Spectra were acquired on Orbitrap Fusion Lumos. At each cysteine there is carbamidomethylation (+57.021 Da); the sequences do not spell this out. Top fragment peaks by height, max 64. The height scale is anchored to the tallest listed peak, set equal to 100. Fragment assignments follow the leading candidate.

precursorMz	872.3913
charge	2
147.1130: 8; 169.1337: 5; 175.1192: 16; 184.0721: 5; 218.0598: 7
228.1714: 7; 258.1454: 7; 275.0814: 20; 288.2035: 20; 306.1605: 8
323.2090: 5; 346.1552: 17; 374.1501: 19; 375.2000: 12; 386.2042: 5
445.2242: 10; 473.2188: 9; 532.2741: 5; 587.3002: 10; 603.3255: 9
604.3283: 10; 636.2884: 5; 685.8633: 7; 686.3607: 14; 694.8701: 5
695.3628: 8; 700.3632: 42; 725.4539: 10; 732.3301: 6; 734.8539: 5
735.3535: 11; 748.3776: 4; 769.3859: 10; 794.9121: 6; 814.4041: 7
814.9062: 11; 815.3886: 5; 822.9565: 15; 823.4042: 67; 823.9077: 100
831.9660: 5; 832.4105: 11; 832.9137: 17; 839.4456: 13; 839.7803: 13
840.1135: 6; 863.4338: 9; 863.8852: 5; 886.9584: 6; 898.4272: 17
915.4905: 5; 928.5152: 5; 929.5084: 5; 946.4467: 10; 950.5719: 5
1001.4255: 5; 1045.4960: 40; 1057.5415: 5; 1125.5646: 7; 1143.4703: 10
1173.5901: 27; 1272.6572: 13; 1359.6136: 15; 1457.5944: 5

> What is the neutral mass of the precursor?
1742.768 Da, the result of (m/z minus 1.00728) times 2.

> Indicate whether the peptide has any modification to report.
Affirmative: phosphorylation on S9.

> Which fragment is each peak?
175.1192 y1 +R, 375.2000 y3 +AE, 700.3632 y6 +PEV, 1143.4703 y9 +FES[Phospho], 636.2884 y10 2+ +K, 735.3535 y12 2+ +VV, 218.0598 b2 +GC, 275.0814 b3 +G, 374.1501 b4 +V, 473.2188 b5 +V, 748.3776 b7 +KF, 769.3859 y7-H3PO4, 898.4272 y8-H3PO4, 1045.4960 y9-H3PO4, 1173.5901 y10-H3PO4, 587.3002 y10-H3PO4 2+, 1272.6572 y11-H3PO4, 946.4467 b9-H3PO4, 346.1552 a4, 445.2242 a5, 823.4042 prec-H3PO4 2+, 863.8852 prec-NH3 2+, 228.1714 internal VK, 823.9077 prec-H3PO4 2+ isotope

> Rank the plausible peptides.
GCGVVKFES[Phospho]PEVAER, probability 99%